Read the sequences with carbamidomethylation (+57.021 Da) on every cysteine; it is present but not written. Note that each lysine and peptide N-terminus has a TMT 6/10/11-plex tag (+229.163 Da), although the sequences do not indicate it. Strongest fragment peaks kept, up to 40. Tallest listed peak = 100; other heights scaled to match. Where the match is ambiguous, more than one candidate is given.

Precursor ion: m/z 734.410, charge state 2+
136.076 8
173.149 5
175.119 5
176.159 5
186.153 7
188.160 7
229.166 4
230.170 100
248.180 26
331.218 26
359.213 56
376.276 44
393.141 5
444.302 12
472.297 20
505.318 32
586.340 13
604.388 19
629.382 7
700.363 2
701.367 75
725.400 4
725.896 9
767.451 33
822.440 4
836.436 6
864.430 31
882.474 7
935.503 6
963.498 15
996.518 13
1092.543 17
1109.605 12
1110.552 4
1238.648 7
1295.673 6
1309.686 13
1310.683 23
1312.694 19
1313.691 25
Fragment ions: whole tag at 230.170, b4+ at 701.367, b1+ at 359.213, y1+ at 376.276, y4+ at 767.451, y2+ at 505.318, b5+ at 864.430, a1+ at 331.218, b2+ at 472.297, y3+ at 604.388, b7+ at 1092.543, b6+ at 963.498, y6+ at 996.518, b3+ at 586.340, y7+ at 1109.605, a2+ at 444.302, prec-NH3++ at 725.896, imm. Y at 136.076, y5+ at 882.474, a5+ at 836.436, a6+ at 935.503, internal-NDY at 393.141, prec-H2O++ at 725.400
Plausible peptides:
* Q[+0.9840]INDYVEK	0.99
Mods: deamidation on Q1
Formula: C60[13C]8H108N12[15N]2O21
Calculated monoisotopic mass: 1466.8023 Da
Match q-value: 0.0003
Protein: Alpha-1-antitrypsin (SERPINA1, P01009)
Protein positions: 180-187
Species: Homo sapiens
Order not shown by the fragments: none

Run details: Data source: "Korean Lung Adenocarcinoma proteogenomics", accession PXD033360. Material from Homo sapiens was analysed. For digestion, trypsin was used. The fragmentation method was HCD, and the measurements were made on Q Exactive.